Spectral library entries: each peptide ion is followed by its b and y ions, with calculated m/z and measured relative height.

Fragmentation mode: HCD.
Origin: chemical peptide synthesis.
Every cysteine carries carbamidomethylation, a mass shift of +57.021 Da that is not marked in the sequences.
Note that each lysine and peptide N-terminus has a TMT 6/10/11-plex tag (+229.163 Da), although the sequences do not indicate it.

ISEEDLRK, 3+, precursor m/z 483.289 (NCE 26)
1) 323.2341  100 <y3++>
2) 803.3984  43 <b5>
3) 445.2689  4 <y5++>
4) 380.7476  3 <y4++>
5) 559.3289  3 <b3>
6) 376.2757  2 <y1>
7) 688.3715  2 <b4>
8) 343.2543  1 <b1>
9) 553.3062  1 <y7++>

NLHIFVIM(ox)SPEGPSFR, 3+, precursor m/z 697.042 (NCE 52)
1) 457.2972  100 <b2>
2) 344.2131  69 <b1>
3) 594.3561  57 <b3>
4) 297.6817  53 <b3++>
5) 563.2936  19 <y5>
6) 175.1190  14 <y1>
7) 354.2237  10 <b4++>
8) 789.3890  6 <y7>
9) 707.4402  5 <b4>
10) 506.2722  4 <y4>
11) 876.4210  4 <y8>
12) 322.1874  3 <y2>
13) 692.3362  3 <y6>
14) 427.7579  2 <b5++>
15) 409.2194  1 <y3>
16) 854.5086  1 <b5>

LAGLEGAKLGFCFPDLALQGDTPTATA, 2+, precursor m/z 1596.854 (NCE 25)
1) 1316.7141  100 <b21++>
2) 1367.2379  84 <b22++>
3) 1230.6899  47 <b19++>
4) 1501.8068  32 <b25++>
5) 460.2402  30 <y5>
6) 1552.3306  26 <b26++>
7) 861.3948  22 <y9>
8) 1370.6798  20 <y14>
9) 1466.2882  18 <b24++>
10) 713.4395  17 <b5>
11) 1311.8401  17 <b9>
12) 974.4789  15 <y10>
13) 1158.6001  14 <y12>
14) 1166.6606  14 <b18++>
15) 1018.0580  13 <b15++>
16) 1198.7560  12 <b8>
17) 561.2878  11 <y6>
18) 1259.2007  11 <b20++>
19) 1823.0289  11 <b13>
20) 1110.1185  10 <b17++>
21) 733.3363  9 <y8>
22) 1045.5160  9 <y11>
23) 414.2914  7 <b2>
24) 841.4981  7 <b7>
25) 1515.9299  7 <b11>
26) 1074.6000  6 <b16++>
27) 343.2543  5 <b1>
28) 1368.8615  5 <b10>
29) 1425.7308  5 <y26++>
30) 1517.7482  5 <y15>
31) 1675.9606  5 <b12>
32) 584.3969  4 <b4>
33) 912.0181  3 <b13++>
34) 1677.7788  3 <y16>
35) 471.3128  2 <b3>
36) 770.4610  2 <b6>

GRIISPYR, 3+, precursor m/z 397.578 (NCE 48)
1) 175.1190  100 <y1>
2) 222.1500  76 <b2++>
3) 435.2350  32 <y3>
4) 522.2671  29 <y4>
5) 287.1917  23 <b1>
6) 338.1823  17 <y2>
7) 378.7501  17 <b5++>
8) 427.2765  16 <b6++>
9) 635.3511  14 <y5>
10) 335.2341  13 <b4++>
11) 278.6920  11 <b3++>
12) 443.2928  7 <b2>
13) 218.1212  6 <y3++>
14) 748.4352  6 <y6>
15) 556.3768  4 <b3>
16) 669.4609  2 <b4>

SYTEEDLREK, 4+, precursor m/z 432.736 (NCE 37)
1) 387.7554  100 <y4++>
2) 480.2656  69 <b2>
3) 509.7902  40 <y6++>
4) 574.3115  36 <y7++>
5) 624.8353  28 <y8++>
6) 445.2689  17 <y5++>
7) 505.3183  16 <y2>
8) 376.2757  15 <y1>
9) 331.2133  9 <y3++>
10) 581.3132  5 <b3>
11) 253.1628  3 <y2++>
12) 221.1447  1 <y3+++>

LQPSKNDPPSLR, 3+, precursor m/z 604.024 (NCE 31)
1) 621.3663  100 <b7++>
2) 569.3406  59 <y5>
3) 471.3128  4 <b2>
4) 343.2543  3 <b1>
5) 175.1190  2 <y1>
6) 670.3802  2 <y10++>
7) 818.4772  1 <b11++>

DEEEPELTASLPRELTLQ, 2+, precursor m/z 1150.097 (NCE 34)
1) 732.3250  100 <b4>
2) 603.2823  74 <b3>
3) 345.1971  72 <b1>
4) 474.2397  51 <b2>
5) 1567.8690  35 <y14>
6) 958.4203  24 <b6>
7) 856.4887  23 <y7>
8) 147.0764  13 <y1>
9) 1071.5044  13 <b7>
10) 1077.0624  13 <b17++>
11) 1127.6418  13 <y10>
12) 1228.6896  12 <y11>
13) 1020.5204  11 <b16++>
14) 1341.7737  10 <y12>
15) 260.1605  8 <y2>
16) 1056.6047  8 <y9>
17) 1330.6212  7 <b10>
18) 829.3777  6 <b5>
19) 848.9332  6 <b13++>
20) 913.4545  6 <b14++>
21) 969.5728  6 <y8>
22) 1172.5520  6 <b8>
23) 1696.9116  6 <y15>
24) 969.9965  5 <b15++>
25) 1243.5891  5 <b9>
26) 1443.7052  5 <b11>
27) 1825.9542  3 <y16>
28) 361.2082  2 <y3>
29) 759.4359  2 <y6>
30) 1470.8163  2 <y13>
31) 1954.9968  2 <y17>

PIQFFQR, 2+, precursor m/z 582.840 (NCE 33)
1) 175.1190  100 <y1>
2) 568.3656  72 <b3>
3) 715.4340  56 <b4>
4) 440.3070  33 <b2>
5) 862.5024  28 <b5>
6) 990.5610  22 <b6>
7) 725.3729  16 <y5>
8) 597.3143  14 <y4>
9) 303.1775  9 <y2>
10) 838.4570  9 <y6>
11) 450.2459  8 <y3>
12) 327.2230  3 <b1>

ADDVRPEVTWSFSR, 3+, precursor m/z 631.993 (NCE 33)
1) 682.3595  100 <y11++>
2) 531.2612  73 <b3>
3) 393.7190  9 <b5++>
4) 1108.5422  8 <y9>
5) 175.1190  6 <y1>
6) 416.2343  6 <b2>
7) 506.7667  3 <b7++>
8) 554.7747  3 <y9++>
9) 632.8253  3 <y10++>
10) 739.8730  3 <y12++>
11) 743.3804  3 <b11++>
12) 783.3784  3 <y6>
13) 882.4468  3 <y7>
14) 496.2514  2 <y4>
15) 606.8247  2 <b9++>
16) 630.3297  2 <b4>
17) 816.9146  2 <b12++>
18) 860.4306  2 <b13++>

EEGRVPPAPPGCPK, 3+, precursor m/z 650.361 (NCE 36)
1) 442.7467  100 <y6++>
2) 473.3285  56 <y2>
3) 787.4333  55 <y5>
4) 884.4861  49 <y6>
5) 351.1926  34 <b4++>
6) 1065.5890  33 <b8>
7) 533.2982  30 <b8++>
8) 575.3181  20 <y9++>
9) 581.8245  20 <b9++>
10) 394.2203  19 <y5++>
11) 690.3806  19 <y4>
12) 701.3780  15 <b4>
13) 488.2554  11 <b2>
14) 731.4135  11 <y12++>
15) 1149.6288  11 <y9>
16) 376.2757  10 <y1>
17) 497.7796  10 <b7++>
18) 449.2532  9 <b6++>
19) 738.8770  9 <b12++>
20) 795.9348  9 <y13++>
21) 359.2128  8 <b1>
22) 400.7268  7 <b5++>
23) 633.3591  7 <y3>
24) 800.4464  7 <b5>
25) 955.5233  7 <y7>
26) 630.3509  6 <b10++>
27) 1052.5760  5 <y8>
28) 545.2769  4 <b3>
29) 658.8616  4 <b11++>
30) 237.1679  3 <y2++>
31) 317.1832  2 <y3++>
32) 526.7916  2 <y8++>
33) 702.9028  2 <y11++>
34) 1316.7161  2 <b11>
35) 1162.6418  1 <b9>
36) 1248.6971  1 <y10>
37) 1476.7467  1 <b12>

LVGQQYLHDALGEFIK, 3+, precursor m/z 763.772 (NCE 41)
1) 755.4613  100 <b5>
2) 376.2757  73 <y1>
3) 918.5247  64 <b6>
4) 627.4027  53 <b4>
5) 642.3509  48 <b9++>
6) 822.4922  41 <y5>
7) 442.3227  39 <b2>
8) 1031.6086  35 <b7>
9) 343.2543  34 <b1>
10) 489.3598  31 <y2>
11) 636.4282  26 <y3>
12) 499.3441  20 <b3>
13) 935.5764  17 <y6>
14) 1006.6135  15 <y7>
15) 1121.6404  12 <y8>
16) 677.8694  11 <b10++>
17) 765.4708  10 <y4>
18) 584.8375  9 <b8++>
19) 1258.6993  5 <y9>
20) 629.8533  2 <y9++>
21) 762.9222  2 <b12++>
22) 1371.7833  2 <y10>
23) 686.3953  1 <y10++>
24) 734.4115  1 <b11++>
25) 827.4435  1 <b13++>
26) 1283.6946  1 <b9>

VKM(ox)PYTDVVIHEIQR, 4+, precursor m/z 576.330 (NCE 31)
1) 655.3649  100 <b7++>
2) 682.3631  92 <y5>
3) 754.4333  89 <b9++>
4) 704.8992  85 <b8++>
5) 341.6852  62 <y5++>
6) 545.3042  55 <y4>
7) 795.4471  43 <y6>
8) 398.2272  26 <y6++>
9) 810.9754  26 <b10++>
10) 416.2616  22 <y3>
11) 417.2696  20 <b3++>
12) 497.2956  20 <y8++>
13) 175.1190  15 <y1>
14) 629.6865  12 <b12+++>
15) 586.6723  11 <b11+++>
16) 894.5156  11 <y7>
17) 547.3276  10 <b5++>
18) 447.7614  9 <y7++>
19) 303.1775  8 <y2>
20) 597.8515  6 <b6++>
21) 343.7519  5 <b2++>
22) 710.0674  4 <b14+++>
23) 735.3910  4 <y12++>
24) 329.2386  3 <b1>
25) 667.3812  3 <b13+++>
26) 993.5840  2 <y8>
27) 1108.6110  2 <y9>
28) 1209.6586  2 <y10>
29) 554.8091  1 <y9++>
30) 605.3329  1 <y10++>
31) 658.6942  1 <y14+++>

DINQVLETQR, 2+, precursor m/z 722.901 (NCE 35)
1) 345.1971  100 <b1>
2) 700.3827  93 <b4>
3) 175.1190  76 <y1>
4) 799.4511  63 <b5>
5) 404.2252  53 <y3>
6) 1100.6058  42 <y9>
7) 572.3242  39 <b3>
8) 912.5352  33 <b6>
9) 458.2812  31 <b2>
10) 987.5218  30 <y8>
11) 1041.5778  29 <b7>
12) 646.3519  23 <y5>
13) 745.4203  16 <y6>
14) 873.4789  13 <y7>
15) 533.2678  11 <y4>
16) 303.1775  10 <y2>
17) 1270.6841  10 <b9>
18) 1142.6255  5 <b8>